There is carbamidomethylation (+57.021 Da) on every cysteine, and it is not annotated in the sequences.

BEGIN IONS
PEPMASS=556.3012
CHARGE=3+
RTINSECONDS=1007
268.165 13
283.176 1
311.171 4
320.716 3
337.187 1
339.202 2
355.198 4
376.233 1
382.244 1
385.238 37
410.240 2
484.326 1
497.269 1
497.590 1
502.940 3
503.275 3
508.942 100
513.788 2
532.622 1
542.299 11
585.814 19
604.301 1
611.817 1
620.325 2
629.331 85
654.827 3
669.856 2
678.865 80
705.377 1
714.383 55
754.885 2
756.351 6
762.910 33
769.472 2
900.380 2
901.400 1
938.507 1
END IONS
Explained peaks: 484.33 is y4+ | 320.72 is y5++ | 769.47 is y6+ | 385.24 is y6++ | 513.79 is y9++ | 542.30 is y10++ | 585.81 is y11++ | 629.33 is y12++ | 678.87 is y13++ | 714.38 is y14++ | 762.91 is y15++ | 508.94 is y15+++ | 532.62 is y16+++ | 311.17 is b4+ | 410.24 is b5+ | 497.27 is b6+ | 376.23 is y6-H2O++ | 938.51 is y8-NH3+ | 620.33 is y12-H2O++ | 669.86 is y13-H2O++ | 705.38 is y14-H2O++ | 283.18 is a4+ | 382.24 is a5+ | 268.17 is internal-PAV | 339.20 is internal-APAV | 355.20 is internal-PAVS
Match: AAPAVSSGAADERVPLR (confident)
Elemental formula: C70H119N23O24 | Intensity explained: 95% | Cleavages seen: 11 of 16 | Species: Myxococcus xanthus | Measured neutral mass: 1665.882 Da | Termini: one end was not made by the enzyme | Stretches of unproven order: A9-D11, V14-R17

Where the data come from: The analysed material came from Myxococcus xanthus DK 1622. Sample conditions: strain: DK1622 background; material: cells. enzyme=trypsin. Setup: Orbitrap Exploris 480, HCD.